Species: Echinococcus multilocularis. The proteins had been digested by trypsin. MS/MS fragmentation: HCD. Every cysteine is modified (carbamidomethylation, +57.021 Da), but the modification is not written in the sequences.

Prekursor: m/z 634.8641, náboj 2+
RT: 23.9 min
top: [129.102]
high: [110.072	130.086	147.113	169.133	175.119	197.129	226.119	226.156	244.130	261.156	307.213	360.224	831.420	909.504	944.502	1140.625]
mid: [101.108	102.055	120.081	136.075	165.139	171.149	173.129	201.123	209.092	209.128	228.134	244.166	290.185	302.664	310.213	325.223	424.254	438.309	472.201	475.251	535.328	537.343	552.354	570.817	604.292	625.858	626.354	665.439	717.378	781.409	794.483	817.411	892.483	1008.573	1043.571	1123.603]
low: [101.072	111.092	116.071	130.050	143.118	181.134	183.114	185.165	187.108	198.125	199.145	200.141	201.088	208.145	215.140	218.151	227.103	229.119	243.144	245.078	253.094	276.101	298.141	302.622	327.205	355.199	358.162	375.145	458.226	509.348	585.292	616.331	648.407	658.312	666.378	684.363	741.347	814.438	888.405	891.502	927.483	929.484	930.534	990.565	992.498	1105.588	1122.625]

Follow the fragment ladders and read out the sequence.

Precursor record: m/z 634.8641 | charge 2+ | neutral mass 1267.714 Da.

Series: y; read from: C-terminus; start: water plus a proton (19.018):
y1 147.113: +128.095 = K
y2 261.156: +114.043 = N
y3 360.224: +99.068 = V
y4 475.251: +115.027 = D
y5 604.292: +129.041 = E
y6 717.378: +113.086 = L/I
y7 831.420: +114.042 = N
y8 944.502: +113.082 = L/I
y9 1043.571: +99.069 = V
y10 1140.625: +97.054 = P
Mass difference, last y ion to MH+: 128.10 = K

Reading from the N-terminal end, the b series starts at a proton (1.007):
b2 226.156: +225.149 = a mass that would fit K + P
b3 325.223: +99.067 = V
b4 438.309: +113.086 = L/I
b5 552.354: +114.045 = N
b6 665.439: +113.085 = L/I
b7 794.483: +129.044 = E
b8 909.504: +115.021 = D
b9 1008.573: +99.069 = V
b10 1122.625: +114.052 = N
Interval from the last b ion to the full peptide (MH+ less H2O): 128.09 = K

With a calculated mass of 1267.714 Da, KPVLNLEDVNK is the matched peptide. Telling L from I takes more than these masses.

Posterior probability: 99%
Ion assignments: 101.108 [a1], 102.055 [immonium E], 129.102 [y1-H2O], 130.086 [y1-NH3], 147.113 [y1], 169.133 [int. PV-CO], 197.129 [int. PV], 200.141 [int. LN-CO], 208.145 [b2-H2O], 209.128 [b2-NH3], 226.156 [b2], 228.134 [int. LN], 243.144 [y2-H2O], 244.130 [y2-NH3], 245.078 [int. ED], 261.156 [y2], 307.213 [b3-H2O], 310.213 [int. PVL], 325.223 [b3], 327.205 [int. VLN], 358.162 [int. LED], 360.224 [y3], 424.254 [int. PVLN], 438.309 [b4], 458.226 [y4-NH3], 472.201 [int. NLED], 475.251 [y4], 535.328 [b5-NH3], 537.343 [int. PVLNL], 552.354 [b5], 570.817 [y10^2+], 604.292 [y5], 625.858 [precursor-H2O^2+], 626.354 [precursor-NH3^2+], 648.407 [b6-NH3], 665.439 [b6], 666.378 [int. PVLNLE], 717.378 [y6], 794.483 [b7], 831.420 [y7], 891.502 [b8-H2O], 892.483 [b8-NH3], 909.504 [b8], 927.483 [y8-NH3], 944.502 [y8], 990.565 [b9-H2O], 1008.573 [b9], 1043.571 [y9], 1105.588 [b10-NH3], 1122.625 [b10], 1123.603 [y10-NH3], 1140.625 [y10]